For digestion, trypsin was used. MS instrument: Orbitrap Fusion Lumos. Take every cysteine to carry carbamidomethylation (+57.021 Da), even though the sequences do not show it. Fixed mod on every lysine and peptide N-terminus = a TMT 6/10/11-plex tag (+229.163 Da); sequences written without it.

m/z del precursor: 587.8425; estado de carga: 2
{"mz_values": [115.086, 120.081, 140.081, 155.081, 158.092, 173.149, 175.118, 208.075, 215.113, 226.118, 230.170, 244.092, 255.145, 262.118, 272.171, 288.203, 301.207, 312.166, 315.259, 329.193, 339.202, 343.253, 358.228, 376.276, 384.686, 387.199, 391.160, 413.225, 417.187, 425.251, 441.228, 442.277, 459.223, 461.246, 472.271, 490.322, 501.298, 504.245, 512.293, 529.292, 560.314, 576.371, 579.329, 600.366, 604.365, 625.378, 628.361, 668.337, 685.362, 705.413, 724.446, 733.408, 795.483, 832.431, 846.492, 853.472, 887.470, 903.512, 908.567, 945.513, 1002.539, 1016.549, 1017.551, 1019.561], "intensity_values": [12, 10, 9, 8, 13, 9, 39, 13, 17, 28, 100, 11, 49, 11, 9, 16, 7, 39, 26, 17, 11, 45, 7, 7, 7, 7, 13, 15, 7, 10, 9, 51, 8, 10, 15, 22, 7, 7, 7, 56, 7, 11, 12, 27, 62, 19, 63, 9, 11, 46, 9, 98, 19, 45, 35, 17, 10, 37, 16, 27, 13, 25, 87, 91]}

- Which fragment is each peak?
  y1 = 175.12, y2 = 272.17, y3 = 329.19, y4 = 442.28, y6 = 685.36, y7 = 832.43, b1 = 343.25, b2 = 490.32, b3 = 604.37, b4 = 733.41, b5 = 846.49, b6 = 903.51, y1-NH3 = 158.09, y2-NH3 = 255.15, y3-NH3 = 312.17, y4-NH3 = 425.25, y6-NH3 = 668.34, a1 = 315.26, a3 = 576.37, a4 = 705.41, prec-NH3^2 = 579.33, GP internal = 155.08, NE internal = 244.09, FN internal = 262.12, FNE internal = 391.16, FNEL internal = 504.25, F immonium = 120.08, cleaved tag = 230.17

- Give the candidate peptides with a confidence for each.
  LFNELGPR, probability 0.99

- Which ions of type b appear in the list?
  b1, b2, b3, b4, b5 and b6.